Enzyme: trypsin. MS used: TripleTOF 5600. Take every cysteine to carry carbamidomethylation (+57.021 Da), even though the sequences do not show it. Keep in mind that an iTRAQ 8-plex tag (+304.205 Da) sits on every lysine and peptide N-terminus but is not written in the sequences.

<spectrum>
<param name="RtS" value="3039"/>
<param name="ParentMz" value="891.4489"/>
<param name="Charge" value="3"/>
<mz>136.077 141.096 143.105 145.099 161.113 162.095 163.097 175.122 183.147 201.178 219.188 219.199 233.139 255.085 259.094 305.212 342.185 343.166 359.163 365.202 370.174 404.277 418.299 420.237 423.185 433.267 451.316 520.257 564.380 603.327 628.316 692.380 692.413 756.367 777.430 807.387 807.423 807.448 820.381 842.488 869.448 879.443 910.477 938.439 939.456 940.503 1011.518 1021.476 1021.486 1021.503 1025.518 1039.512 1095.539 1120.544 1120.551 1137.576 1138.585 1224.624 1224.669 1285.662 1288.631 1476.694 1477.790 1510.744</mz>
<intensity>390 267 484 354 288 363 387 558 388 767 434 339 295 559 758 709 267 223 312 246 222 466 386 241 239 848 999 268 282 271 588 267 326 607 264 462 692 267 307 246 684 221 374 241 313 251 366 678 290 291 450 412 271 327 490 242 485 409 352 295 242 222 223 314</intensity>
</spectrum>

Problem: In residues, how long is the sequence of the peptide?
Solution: 20 residues.

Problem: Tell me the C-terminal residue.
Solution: R = arginine.

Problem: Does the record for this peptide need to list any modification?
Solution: Yes; oxidation on M17.

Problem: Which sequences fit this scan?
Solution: QSTADMTVFVQNLLQQM(ox)QNR, 0.99

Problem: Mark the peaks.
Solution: y1+ 175.122, b1+ 433.267, b4+ 692.380, b5+ 807.423, y6+ 820.381, b6+ 938.439, a7+ 1011.518, b7-H2O+ 1021.486, b7+ 1039.512, y19++ 1120.544, b8-H2O+ 1120.551, b8+ 1138.585, b9+ 1285.662, y10+ 1288.631